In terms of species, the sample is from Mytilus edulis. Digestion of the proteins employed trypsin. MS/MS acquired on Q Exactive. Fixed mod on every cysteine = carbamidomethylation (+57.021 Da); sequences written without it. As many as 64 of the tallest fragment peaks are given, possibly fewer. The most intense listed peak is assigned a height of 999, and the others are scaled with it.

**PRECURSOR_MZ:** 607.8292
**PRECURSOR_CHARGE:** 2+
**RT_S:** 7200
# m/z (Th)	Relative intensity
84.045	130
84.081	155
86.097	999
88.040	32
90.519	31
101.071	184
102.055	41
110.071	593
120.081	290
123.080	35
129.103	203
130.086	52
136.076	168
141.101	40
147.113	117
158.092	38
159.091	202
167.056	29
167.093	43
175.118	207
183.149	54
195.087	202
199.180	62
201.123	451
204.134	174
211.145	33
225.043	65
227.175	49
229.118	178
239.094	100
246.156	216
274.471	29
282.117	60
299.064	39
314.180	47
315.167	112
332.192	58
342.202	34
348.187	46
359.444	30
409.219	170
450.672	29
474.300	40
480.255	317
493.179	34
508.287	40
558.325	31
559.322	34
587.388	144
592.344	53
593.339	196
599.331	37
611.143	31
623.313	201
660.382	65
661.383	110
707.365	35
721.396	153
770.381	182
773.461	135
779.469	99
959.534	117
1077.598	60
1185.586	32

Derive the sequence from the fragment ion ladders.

Neutral precursor mass: 1213.644 Da, from m/z 607.8292 at charge 2+.

Take water plus a proton (19.018) as the start and read the y series from the C-terminus:
y1 147.113: +128.095 = K
y2 204.134: +57.021 = G
y3 332.192: +128.058 = Q
y5 592.344: +260.152 = possibly F + L/I
y6 707.365: +115.021 = D
y? 1077.598: +370.233 = a stretch of undetermined residues
From: last y ion; to: whole peptide (MH+); difference: 137.05 = H

The b series goes from the N-terminus, and its starting value is a proton (1.007):
b2 195.087: +194.080 = possibly G + H
b3 282.117: +87.030 = S
b5 508.287: +226.170 = perhaps L/I + L/I
b6 623.313: +115.026 = D
b7 770.381: +147.068 = F

Across the two ladders, b 195.087 to the complement of y 1077.598: 57.03 = G
Across the two ladders, b 770.381 to the complement of y 332.192: 113.09 = L/I

Sequence with mass gaps: HGS(226.170 Da)DFLQGK. Mass does not tell L from I, so L stands for either.

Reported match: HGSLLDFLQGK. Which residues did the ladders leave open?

The gap of 226.170 is LL, calculated 226.168.
The peptide's calculated mass is 1213.646 Da.

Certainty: 99%
Assigned peaks:
84.05 → immonium Q-NH3
84.08 → immonium K-NH3
86.10 → immonium L/I
88.04 → immonium D
101.07 → immonium Q
110.07 → immonium H
120.08 → immonium F
129.10 → y(1)-H2O
130.09 → y(1)-NH3
147.11 → y(1)
167.09 → a(2)
195.09 → b(2)
199.18 → internal LL-CO
201.12 → internal SL
204.13 → y(2)
227.18 → internal LL
229.12 → internal LD
282.12 → b(3)
314.18 → y(3)-H2O
315.17 → y(3)-NH3
332.19 → y(3)
342.20 → internal LLD
508.29 → b(5)
592.34 → y(5)
623.31 → b(6)
707.37 → y(6)
770.38 → b(7)
1077.60 → y(10)